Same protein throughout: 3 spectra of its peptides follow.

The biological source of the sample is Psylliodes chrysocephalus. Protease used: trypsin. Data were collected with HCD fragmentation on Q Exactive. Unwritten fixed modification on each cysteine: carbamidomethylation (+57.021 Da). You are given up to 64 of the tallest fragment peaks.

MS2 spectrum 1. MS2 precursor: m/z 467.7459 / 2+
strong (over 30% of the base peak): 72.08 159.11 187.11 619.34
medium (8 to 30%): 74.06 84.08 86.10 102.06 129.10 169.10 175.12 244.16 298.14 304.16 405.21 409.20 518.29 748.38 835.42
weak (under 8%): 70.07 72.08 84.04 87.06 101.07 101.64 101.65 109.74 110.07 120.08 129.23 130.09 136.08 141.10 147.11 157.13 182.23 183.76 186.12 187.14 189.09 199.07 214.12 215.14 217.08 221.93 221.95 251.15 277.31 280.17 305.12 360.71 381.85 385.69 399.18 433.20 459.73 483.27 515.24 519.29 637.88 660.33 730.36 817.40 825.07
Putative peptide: VSETLTER
Est. probability: 99%
Annotated peaks: 175.12 [y(1)] | 304.16 [y(2)] | 405.21 [y(3)] | 518.29 [y(4)] | 619.34 [y(5)] | 748.38 [y(6)] | 835.42 [y(7)] | 187.11 [b(2)] | 817.40 [y(7)-H2O] | 409.20 [y(7)-H2O^2+] | 169.10 [b(2)-H2O] | 298.14 [b(3)-H2O] | 159.11 [a(2)] | 187.14 [TL-CO internal] | 189.09 [SE-CO internal] | 199.07 [SE-H2O internal] | 215.14 [TL internal] | 217.08 [SE internal] | 72.08 [imm V] | 74.06 [imm T] | 84.04 [imm E-H2O] | 86.10 [imm L/I] | 102.06 [imm E]

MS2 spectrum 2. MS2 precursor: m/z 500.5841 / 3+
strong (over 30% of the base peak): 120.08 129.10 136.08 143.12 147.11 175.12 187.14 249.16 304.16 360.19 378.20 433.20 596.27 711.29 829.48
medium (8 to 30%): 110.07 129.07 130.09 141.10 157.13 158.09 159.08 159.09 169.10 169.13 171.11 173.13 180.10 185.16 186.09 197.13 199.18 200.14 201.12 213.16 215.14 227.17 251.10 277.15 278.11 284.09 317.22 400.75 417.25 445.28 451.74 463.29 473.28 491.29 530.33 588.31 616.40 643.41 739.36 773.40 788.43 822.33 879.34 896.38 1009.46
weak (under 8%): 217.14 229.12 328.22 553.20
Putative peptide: IYTILGQDYEER
Est. probability: 99%
Annotated peaks: 175.12 [y(1)] | 304.16 [y(2)] | 433.20 [y(3)] | 596.27 [y(4)] | 711.29 [y(5)] | 896.38 [y(7)] | 1009.46 [y(8)] | 277.15 [b(2)] | 378.20 [b(3)] | 158.09 [y(1)-NH3] | 822.33 [y(6)-NH3] | 879.34 [y(7)-NH3] | 360.19 [b(3)-H2O] | 473.28 [b(4)-H2O] | 249.16 [a(2)] | 143.12 [LG-CO internal] | 171.11 [LG internal] | 186.09 [GQ internal] | 187.14 [TI-CO internal] | 197.13 [TI-H2O internal] | 199.18 [IL-CO internal] | 215.14 [TI internal] | 227.17 [IL internal] | 328.22 [TIL internal] | 136.08 [imm Y]

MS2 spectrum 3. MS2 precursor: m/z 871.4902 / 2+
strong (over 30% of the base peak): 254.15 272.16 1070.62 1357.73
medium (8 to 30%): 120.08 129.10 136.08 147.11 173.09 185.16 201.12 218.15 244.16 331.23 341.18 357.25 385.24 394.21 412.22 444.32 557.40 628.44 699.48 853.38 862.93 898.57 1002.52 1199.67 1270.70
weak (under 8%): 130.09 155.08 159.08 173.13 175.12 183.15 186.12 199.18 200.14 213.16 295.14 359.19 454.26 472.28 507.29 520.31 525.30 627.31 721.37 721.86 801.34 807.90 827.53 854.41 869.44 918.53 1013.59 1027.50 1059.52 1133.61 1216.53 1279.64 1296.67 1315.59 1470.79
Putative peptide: ATVISAEGDAQAAILLAK
Est. probability: 99%
Annotated peaks: 147.11 [y(1)] | 218.15 [y(2)] | 331.23 [y(3)] | 444.32 [y(4)] | 557.40 [y(5)] | 628.44 [y(6)] | 699.48 [y(7)] | 827.53 [y(8)] | 898.57 [y(9)] | 1070.62 [y(11)] | 1199.67 [y(12)] | 1270.70 [y(13)] | 1357.73 [y(14)] | 173.09 [b(2)] | 272.16 [b(3)] | 385.24 [b(4)] | 472.28 [b(5)] | 129.10 [y(1)-H2O] | 130.09 [y(1)-NH3] | 200.14 [y(2)-H2O] | 201.12 [y(2)-NH3] | 155.08 [b(2)-H2O] | 254.15 [b(3)-H2O] | 454.26 [b(5)-H2O] | 525.30 [b(6)-H2O] | 244.16 [a(3)] | 357.25 [a(4)] | 159.08 [SA internal] | 185.16 [VI-CO internal] | 213.16 [VI internal]

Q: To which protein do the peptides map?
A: Prohibitin (PSYICH_LOCUS6938, A0A9P0CPU5).

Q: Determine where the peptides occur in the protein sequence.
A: IYTILGQDYEER (107-118), VSETLTER (151-158), ATVISAEGDAQAAILLAK (210-227).

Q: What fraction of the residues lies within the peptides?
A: Residue count: 38 covered of 276 total (14%).